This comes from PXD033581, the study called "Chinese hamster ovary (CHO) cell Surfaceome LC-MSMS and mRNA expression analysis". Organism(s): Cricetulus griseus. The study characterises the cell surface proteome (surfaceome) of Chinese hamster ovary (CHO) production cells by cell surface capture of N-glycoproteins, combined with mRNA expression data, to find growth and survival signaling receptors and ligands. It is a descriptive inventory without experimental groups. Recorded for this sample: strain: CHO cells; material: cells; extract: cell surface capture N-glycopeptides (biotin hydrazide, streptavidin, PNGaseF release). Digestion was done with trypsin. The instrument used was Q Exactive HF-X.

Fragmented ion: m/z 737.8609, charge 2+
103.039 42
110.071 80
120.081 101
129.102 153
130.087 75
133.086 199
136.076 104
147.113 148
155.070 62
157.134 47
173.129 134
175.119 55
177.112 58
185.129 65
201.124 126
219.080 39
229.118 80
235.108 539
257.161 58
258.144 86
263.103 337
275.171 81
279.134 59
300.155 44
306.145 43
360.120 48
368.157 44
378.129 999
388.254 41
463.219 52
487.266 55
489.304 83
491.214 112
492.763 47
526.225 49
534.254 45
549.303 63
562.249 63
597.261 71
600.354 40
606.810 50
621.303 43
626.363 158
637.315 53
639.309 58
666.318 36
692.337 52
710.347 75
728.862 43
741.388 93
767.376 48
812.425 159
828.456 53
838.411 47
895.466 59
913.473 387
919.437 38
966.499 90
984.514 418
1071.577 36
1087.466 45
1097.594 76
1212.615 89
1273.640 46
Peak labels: 147.113 [y1] | 275.171 [y2] | 388.254 [y3] | 489.304 [y4] | 626.363 [y5] | 741.388 [y6] | 812.425 [y7] | 913.473 [y8] | 984.514 [y9] | 492.763 [y9(2+)] | 1097.594 [y10] | 549.303 [y10(2+)] | 1212.615 [y11] | 606.810 [y11(2+)] | 263.103 [b2] | 378.129 [b3] | 491.214 [b4] | 562.249 [b5] | 1087.466 [b10] | 129.102 [y1-H2O] | 130.087 [y1-NH3] | 257.161 [y2-H2O] | 258.144 [y2-NH3] | 895.466 [y8-H2O] | 966.499 [y9-H2O] | 360.120 [b3-H2O] | 235.108 [a2] | 463.219 [a4] | 534.254 [a5] | 728.862 [precursor-H2O(2+)] | 157.134 [LA-CO internal] | 185.129 [LA internal] | 201.124 [DL-CO internal] | 229.118 [DL internal] | 300.155 [DLA internal] | 110.071 [imm. H] | 120.081 [imm. F]
Putative peptide: DFDLATAN(deam)HTIQK
Reliability: 0.99
Runners-up: -
Modifications: deamidation on N8
Calculated mass: 1473.7100 Da
Precursor error: -1.8 ppm
Backbone bonds with an ion: 11 of 12
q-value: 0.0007
Observed mass: 1473.707 Da
Order not fixed by the main ion series: D1-F2